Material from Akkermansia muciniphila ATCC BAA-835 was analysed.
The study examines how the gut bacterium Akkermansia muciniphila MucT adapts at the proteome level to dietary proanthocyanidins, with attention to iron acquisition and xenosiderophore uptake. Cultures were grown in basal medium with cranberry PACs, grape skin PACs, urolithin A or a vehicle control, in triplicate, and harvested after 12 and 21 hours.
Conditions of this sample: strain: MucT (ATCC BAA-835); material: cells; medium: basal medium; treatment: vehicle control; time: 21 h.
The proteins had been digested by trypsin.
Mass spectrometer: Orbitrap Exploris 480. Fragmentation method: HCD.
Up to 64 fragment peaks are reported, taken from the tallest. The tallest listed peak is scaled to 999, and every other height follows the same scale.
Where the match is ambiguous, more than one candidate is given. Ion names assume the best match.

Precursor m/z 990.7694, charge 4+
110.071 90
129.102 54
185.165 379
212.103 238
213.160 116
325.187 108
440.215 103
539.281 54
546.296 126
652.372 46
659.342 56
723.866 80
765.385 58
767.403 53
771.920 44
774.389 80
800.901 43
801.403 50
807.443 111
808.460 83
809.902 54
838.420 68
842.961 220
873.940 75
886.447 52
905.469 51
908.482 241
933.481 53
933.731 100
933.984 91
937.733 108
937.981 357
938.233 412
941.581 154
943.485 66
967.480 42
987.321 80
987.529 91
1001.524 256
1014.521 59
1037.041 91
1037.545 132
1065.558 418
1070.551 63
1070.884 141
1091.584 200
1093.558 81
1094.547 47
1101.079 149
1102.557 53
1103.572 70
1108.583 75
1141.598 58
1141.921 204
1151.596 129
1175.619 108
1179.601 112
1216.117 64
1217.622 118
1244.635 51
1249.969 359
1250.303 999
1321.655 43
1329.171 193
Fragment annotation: y9 = 941.581; y14++ = 771.920; y15++ = 807.443; y16++ = 842.961; y17++ = 908.482; y18++ = 1001.524; y19++ = 1037.041; y20++ = 1065.558; y21++ = 1101.079; y22++ = 1151.596; y23++ = 1216.117; y25++ = 1329.171; y25+++ = 886.447; y30+++ = 1070.551; y31+++ = 1103.572; y32+++ = 1141.921; y33+++ = 1179.601; y34+++ = 1217.622; y35+++ = 1249.969; y35++++ = 937.733; b2 = 213.160; b6 = 652.372; a2 = 185.165; internal-PN = 212.103; internal-IPN = 325.187; internal-PNLD = 440.215; internal-PNLDV = 539.281; y35++++ M+1 = 937.981; y35++++ M+2 = 938.233; y19++ M+1 = 1037.545; y30+++ M+1 = 1070.884; y35+++ M+1 = 1250.303
What it could be:
1) VIPNLDVIRPADPEETAGAWMAAMQRADGPTALILTR (99%)
Molecular formula: C173H283N49O53S2
Cleavages seen: 18 of 36
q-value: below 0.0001
Source protein: Transketolase (Amuc_0530, B2UNZ8)
Taxon: Akkermansia muciniphila
Measured neutral mass: 3959.048 Da